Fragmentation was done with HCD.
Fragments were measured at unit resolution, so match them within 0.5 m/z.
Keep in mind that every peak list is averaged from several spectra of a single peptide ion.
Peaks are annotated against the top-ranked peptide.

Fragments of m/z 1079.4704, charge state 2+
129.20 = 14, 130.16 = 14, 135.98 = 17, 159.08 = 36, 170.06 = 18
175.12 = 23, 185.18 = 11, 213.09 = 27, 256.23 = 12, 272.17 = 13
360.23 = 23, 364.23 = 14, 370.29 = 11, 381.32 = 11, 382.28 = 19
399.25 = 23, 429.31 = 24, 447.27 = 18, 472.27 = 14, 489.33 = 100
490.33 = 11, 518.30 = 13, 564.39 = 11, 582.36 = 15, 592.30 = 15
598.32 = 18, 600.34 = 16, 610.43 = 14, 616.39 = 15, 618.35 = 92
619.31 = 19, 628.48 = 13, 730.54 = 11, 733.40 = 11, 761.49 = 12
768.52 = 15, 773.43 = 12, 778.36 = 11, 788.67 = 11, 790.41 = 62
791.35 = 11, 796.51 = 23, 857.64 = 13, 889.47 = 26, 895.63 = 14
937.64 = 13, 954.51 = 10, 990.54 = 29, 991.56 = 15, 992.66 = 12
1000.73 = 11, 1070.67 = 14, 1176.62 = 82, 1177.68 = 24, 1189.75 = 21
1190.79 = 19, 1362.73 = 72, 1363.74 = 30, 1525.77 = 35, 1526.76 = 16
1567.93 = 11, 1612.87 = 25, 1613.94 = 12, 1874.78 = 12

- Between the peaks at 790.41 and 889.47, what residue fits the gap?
  The separation is 99.06, consistent with valine (V) at residue mass 99.07.

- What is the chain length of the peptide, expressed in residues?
  Residues: 18.

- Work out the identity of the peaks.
  175.12: y(1) +R
489.33: y(4) +PGC(cam)
618.35: y(5) +E
733.40: y(6) +D
790.41: y(7) +G
889.47: y(8) +V
990.54: y(9) +T
1176.62: y(11) +VS
1362.73: y(12) +W
1525.77: y(13) +Y
1612.87: y(14) +S
1874.78: y(16) +DF
399.25: b(3) +WPD
796.51: b(6) +FSY
472.27: y(4)-NH3
600.34: y(5)-H2O
773.43: y(7)-NH3
381.32: b(3)-H2O
778.36: b(6)-H2O
256.23: a(2)
518.30: a(4)
768.52: a(6)
954.51: a(7)
1070.67: parent-H2O^2+
490.33: y(4) iso1
619.31: y(5) iso1
791.35: y(7) iso1
991.56: y(9) iso1
1177.68: y(11) iso1
1363.74: y(12) iso1
1526.76: y(13) iso1
1613.94: y(14) iso1

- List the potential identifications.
  1. WPDFSYWVSTVGDEPGC(cam)R (prob. 99%)

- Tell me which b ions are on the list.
  b3 and b6.